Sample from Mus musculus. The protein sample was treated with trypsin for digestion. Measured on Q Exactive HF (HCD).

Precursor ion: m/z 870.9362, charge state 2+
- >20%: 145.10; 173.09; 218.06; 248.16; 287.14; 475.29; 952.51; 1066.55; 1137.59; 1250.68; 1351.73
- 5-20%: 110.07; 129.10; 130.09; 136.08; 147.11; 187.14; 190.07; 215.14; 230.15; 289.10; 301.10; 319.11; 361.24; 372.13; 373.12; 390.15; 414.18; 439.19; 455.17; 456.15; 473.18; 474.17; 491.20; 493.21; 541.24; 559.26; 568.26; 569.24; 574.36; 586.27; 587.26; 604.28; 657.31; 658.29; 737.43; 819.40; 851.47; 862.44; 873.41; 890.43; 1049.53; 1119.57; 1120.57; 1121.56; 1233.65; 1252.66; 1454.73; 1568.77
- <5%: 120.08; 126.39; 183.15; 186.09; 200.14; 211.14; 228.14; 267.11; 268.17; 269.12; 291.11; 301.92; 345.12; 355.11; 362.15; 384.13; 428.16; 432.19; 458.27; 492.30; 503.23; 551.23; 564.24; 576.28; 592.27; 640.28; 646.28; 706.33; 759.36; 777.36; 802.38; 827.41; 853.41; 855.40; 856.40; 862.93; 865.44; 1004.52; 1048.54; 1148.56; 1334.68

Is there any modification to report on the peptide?
None.

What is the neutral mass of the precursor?
Taking the proton mass 1.00728 off the m/z and then multiplying by 2 gives 1739.858 Da.

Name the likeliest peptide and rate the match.
1. TANCTLANTNYVNITK: confident

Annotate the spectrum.
129.10 → y1-H2O
130.09 → y1-NH3
136.08 → imm(Y)
145.10 → a2
147.11 → y1
173.09 → b2
186.09 → int. AN
187.14 → int. TL-CO
190.07 → int. NC-CO
200.14 → int. NI-CO
215.14 → int. TL
218.06 → int. NC
228.14 → int. NI
230.15 → y2-H2O
248.16 → y2
269.12 → b3-H2O
287.14 → b3
289.10 → int. ANC
301.10 → int. NCT-H2O
319.11 → int. NCT
361.24 → y3
362.15 → a4
372.13 → b4-H2O
373.12 → b4-NH3
390.15 → b4
432.19 → int. NCTL
458.27 → y4-NH3
473.18 → b5-H2O
475.29 → y4
491.20 → b5
493.21 → int. NTNY
574.36 → y5
576.28 → a6
586.27 → b6-H2O
604.28 → b6
657.31 → b7-H2O
658.29 → b7-NH3
851.47 → y7
952.51 → y8
1048.54 → y9-H2O
1049.53 → y9-NH3
1066.55 → y9
1119.57 → y10-H2O
1120.57 → y10-NH3
1137.59 → y10
1233.65 → y11-NH3
1250.68 → y11
1334.68 → y12-NH3
1351.73 → y12
1454.73 → y13
1568.77 → y14

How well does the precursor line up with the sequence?
Theory gives m/z 870.9329; the error is then +3.8 ppm.